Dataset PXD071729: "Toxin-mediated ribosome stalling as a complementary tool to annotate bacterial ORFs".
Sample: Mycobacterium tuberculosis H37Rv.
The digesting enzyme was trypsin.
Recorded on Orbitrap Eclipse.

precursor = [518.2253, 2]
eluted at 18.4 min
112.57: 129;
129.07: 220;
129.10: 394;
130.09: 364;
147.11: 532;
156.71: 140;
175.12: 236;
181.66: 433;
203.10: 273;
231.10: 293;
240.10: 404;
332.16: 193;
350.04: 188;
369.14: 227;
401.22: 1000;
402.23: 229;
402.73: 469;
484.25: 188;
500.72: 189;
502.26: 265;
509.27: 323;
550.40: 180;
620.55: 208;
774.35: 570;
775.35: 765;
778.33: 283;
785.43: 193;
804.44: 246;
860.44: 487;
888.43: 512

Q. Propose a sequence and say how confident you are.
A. EQEM(+15.99)TPER
Est. probability: 98%

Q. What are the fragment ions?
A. [(175.12, "y1"), (240.10, "b2-H2O"), (369.14, "b3-H2O"), (401.22, "y3"), (484.25, "y4-H2O"), (502.26, "y4"), (778.33, "y6")]

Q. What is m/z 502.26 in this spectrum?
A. The peak at m/z 502.26 is the ion y4, which here means the last 4 residues (TPER), charge 1+.

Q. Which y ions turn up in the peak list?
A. y1, y3, y4 and y6.